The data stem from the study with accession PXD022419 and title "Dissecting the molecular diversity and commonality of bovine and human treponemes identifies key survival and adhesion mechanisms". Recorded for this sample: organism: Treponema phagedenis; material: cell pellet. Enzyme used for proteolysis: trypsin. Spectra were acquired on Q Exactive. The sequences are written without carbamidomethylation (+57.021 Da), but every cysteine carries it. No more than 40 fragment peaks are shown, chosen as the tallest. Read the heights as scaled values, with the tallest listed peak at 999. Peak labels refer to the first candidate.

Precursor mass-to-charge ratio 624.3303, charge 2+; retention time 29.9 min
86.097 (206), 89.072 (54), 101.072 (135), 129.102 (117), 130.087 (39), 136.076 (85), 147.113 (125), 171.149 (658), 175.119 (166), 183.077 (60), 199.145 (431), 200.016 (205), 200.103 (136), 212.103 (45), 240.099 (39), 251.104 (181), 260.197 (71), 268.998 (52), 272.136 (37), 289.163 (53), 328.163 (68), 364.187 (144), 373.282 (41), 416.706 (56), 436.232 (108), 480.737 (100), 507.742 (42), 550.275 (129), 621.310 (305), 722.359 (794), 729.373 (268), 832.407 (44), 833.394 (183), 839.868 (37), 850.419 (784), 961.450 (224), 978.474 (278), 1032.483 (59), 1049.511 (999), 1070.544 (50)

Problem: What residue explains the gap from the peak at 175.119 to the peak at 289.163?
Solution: A gap of 114.044 fits asparagine (N), residue mass 114.043.

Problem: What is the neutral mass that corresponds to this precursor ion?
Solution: Taking the proton mass 1.00728 off the m/z and then multiplying by 2 gives 1246.646 Da.

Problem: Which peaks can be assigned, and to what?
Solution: 1049.511 is y9 | 722.359 is y6 | 850.419 is y7 | 171.149 is a2 | 199.145 is b2 | 621.310 is y5 | 978.474 is y8 | 961.450 is y8-NH3 | 833.394 is y7-NH3 | 175.119 is y1 | 200.103 is internal AQ | 101.072 is Q immonium | 550.275 is y4 | 436.232 is y3 | 480.737 is y8-H2O++ | 328.163 is internal AQQ | 1032.483 is y9-NH3 | 416.706 is y7-H2O++ | 289.163 is y2 | 832.407 is y7-H2O | 272.136 is y2-NH3

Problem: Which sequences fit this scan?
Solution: VVAQQTANFNR [99%]

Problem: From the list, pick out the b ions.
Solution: b2.

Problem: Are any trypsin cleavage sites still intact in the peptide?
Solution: None present.